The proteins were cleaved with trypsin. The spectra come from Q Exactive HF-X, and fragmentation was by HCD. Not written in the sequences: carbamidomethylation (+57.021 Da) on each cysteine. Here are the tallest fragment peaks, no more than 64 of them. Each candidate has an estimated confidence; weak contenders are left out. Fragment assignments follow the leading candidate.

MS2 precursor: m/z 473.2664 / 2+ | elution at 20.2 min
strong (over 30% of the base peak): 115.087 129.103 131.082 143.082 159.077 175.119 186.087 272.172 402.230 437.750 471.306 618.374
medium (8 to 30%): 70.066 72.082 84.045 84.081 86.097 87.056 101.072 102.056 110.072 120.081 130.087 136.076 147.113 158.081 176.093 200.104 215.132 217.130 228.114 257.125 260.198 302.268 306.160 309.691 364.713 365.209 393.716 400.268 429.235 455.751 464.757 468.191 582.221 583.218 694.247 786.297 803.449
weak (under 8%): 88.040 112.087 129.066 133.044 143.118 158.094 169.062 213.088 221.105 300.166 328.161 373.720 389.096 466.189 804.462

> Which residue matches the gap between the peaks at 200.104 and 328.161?
Measured gap 128.057 versus residue mass 128.059: a match to glutamine (Q).

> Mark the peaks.
- immonium P, 70.066
- immonium Q-NH3, 84.045
- immonium K-NH3, 84.081
- immonium Q, 101.072
- immonium R-NH3, 112.087
- a2+, 115.087
- immonium F, 120.081
- internal-AG, 129.066
- b2+, 143.082
- y1-NH3+, 158.094
- y1+, 175.119
- internal-GQ, 186.087
- b3+, 200.104
- internal-AGQ, 257.125
- y2+, 272.172
- a4+, 300.166
- y5++, 309.691
- b4+, 328.161
- y6-NH3++, 365.209
- y6++, 373.720
- y7-NH3++, 393.716
- y3+, 400.268
- y7++, 402.230
- y8-NH3++, 429.235
- y8++, 437.750
- parent-NH3++, 464.757
- y4+, 471.306
- y5+, 618.374
- y7+, 803.449

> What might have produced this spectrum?
AAGQFAKPR (almost certain)

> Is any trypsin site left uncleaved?
Missed sites: 0.